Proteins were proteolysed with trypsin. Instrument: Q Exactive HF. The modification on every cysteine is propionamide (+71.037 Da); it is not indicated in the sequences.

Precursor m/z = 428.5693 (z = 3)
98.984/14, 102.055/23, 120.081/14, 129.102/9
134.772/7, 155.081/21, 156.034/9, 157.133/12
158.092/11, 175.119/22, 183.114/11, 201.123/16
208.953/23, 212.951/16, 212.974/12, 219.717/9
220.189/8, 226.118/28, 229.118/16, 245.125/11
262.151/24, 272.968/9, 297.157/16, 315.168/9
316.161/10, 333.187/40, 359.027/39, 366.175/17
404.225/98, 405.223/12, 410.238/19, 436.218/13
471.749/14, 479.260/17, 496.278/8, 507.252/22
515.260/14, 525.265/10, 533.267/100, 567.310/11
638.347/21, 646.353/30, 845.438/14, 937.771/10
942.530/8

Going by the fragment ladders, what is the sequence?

The precursor has m/z 428.5693 and charge 3+, which gives a neutral mass of 1282.686 Da.

y ladder from the C-terminus, baseline water + proton = 19.018:
y1 175.119: +156.101 = R
y2 262.151: +87.032 = S
y3 333.187: +71.036 = A
y4 404.225: +71.038 = A
y5 533.267: +129.042 = E
y6 646.353: +113.086 = L/I
y? 845.438: +199.085 = possibly A + Q (order not shown)
From the last y ion to the whole peptide (MH+): 438.26 = a gap (residues unknown)

Start at 1.007 (a proton) and follow the b series from the N-terminus:
b2 229.118: +228.111 = possibly D + L/I, or E + V, or M + P (order not shown)
b? 496.278: +267.160 = a gap (residues unknown)
b? 567.310: +71.032 = A
b? 638.347: +71.037 = A

Across the two ladders, b 229.118 to the complement of y 845.438: 210.14 = possibly L/I + P (order not shown)
Across the two ladders, b 496.278 to the complement of y 845.438: 57.02 = G

The steps fix (228.111 Da)(210.14 Da)GAALEAASR, where a mass stands for residues that they leave open. Any L could be I.

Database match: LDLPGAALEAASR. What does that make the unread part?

- LD: calculated 228.111, observed 228.111
- LP: calculated 210.137, observed 210.14
Peptide mass: 1282.688 Da (calculated).

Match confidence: 99%
Interpreted peaks: y1 = 175.119, y2 = 262.151, y3 = 333.187, y4 = 404.225, y5 = 533.267, y6 = 646.353, y9 = 845.438, y10²⁺ = 471.749, b2 = 229.118, b5 = 496.278, b6 = 567.310, b7 = 638.347, y1-NH3 = 158.092, y2-NH3 = 245.125, y3-NH3 = 316.161, y5-H2O = 515.260, y6-NH3²⁺ = 315.168, a2 = 201.123, PG internal = 155.081, PGA internal = 226.118, PGAA internal = 297.157, PGAAL internal = 410.238, imm E = 102.055